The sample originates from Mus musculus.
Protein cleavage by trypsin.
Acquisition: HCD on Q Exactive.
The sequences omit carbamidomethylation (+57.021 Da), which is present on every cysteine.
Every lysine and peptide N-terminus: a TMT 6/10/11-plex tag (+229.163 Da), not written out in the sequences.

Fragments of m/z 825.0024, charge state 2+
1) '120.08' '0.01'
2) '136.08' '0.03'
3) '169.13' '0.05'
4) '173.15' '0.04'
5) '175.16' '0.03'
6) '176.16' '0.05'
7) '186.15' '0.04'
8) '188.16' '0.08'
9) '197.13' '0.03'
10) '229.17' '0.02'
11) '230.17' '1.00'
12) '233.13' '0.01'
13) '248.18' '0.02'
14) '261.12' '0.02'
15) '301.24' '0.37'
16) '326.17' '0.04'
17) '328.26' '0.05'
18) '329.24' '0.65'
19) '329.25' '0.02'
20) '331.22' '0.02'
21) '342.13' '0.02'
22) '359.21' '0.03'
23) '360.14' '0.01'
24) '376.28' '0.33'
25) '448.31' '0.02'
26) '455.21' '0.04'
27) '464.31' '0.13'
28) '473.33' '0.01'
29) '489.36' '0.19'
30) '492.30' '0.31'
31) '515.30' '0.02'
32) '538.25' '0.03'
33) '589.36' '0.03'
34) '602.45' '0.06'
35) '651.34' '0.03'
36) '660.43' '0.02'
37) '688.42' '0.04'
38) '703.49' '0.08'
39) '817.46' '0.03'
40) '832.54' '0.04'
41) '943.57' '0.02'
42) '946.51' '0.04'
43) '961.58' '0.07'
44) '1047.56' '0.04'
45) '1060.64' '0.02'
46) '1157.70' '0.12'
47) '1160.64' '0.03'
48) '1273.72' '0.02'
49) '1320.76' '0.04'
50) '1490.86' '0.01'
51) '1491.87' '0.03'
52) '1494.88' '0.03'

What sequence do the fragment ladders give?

Precursor record: m/z 825.0024 | charge 2+ | neutral mass 1647.990 Da.

Reading the y ions from the C-terminus, with water plus a proton (19.018) as the start:
y1 376.28: +357.26 = K(+229.16)
y2 489.36: +113.08 = L/I
y3 602.45: +113.09 = L/I
y4 703.49: +101.04 = T
y5 832.54: +129.05 = E
y6 961.58: +129.04 = E
y7 1060.64: +99.06 = V
y8 1157.70: +97.06 = P
y9 1320.76: +163.06 = Y
Spacing between the final y ion and MH+: 328.24 = V with the terminal +229.16

b series, read from the N-terminus, starting from a proton (1.007):
b1 329.24: +328.23 = V with the terminal +229.16
b2 492.30: +163.06 = Y
b3 589.36: +97.06 = P
b4 688.42: +99.06 = V
b5 817.46: +129.04 = E
b6 946.51: +129.05 = E
b7 1047.56: +101.05 = T
b8 1160.64: +113.08 = L/I
b9 1273.72: +113.08 = L/I
Last b -> MH+ - H2O (whole peptide): 357.27 = K(+229.16)

Sequence matched: VYPVEETLLK (theoretical mass 1647.985 Da). Note that the steps do not separate L from I.

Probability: 99%
Fragment matches:
136.08 imm(Y)
169.13 PV-28 internal
197.13 PV internal
230.17 whole tag
233.13 YP-28 internal
261.12 YP internal
301.24 a1
326.17 PVE internal
329.24 b1
342.13 EET-18 internal
360.14 EET internal
376.28 y1
455.21 PVEE internal
464.31 a2
489.36 y2
492.30 b2
589.36 b3
602.45 y3
660.43 a4
688.42 b4
703.49 y4
817.46 b5
832.54 y5
943.57 y6-18
946.51 b6
961.58 y6
1047.56 b7
1060.64 y7
1157.70 y8
1160.64 b8
1273.72 b9
1320.76 y9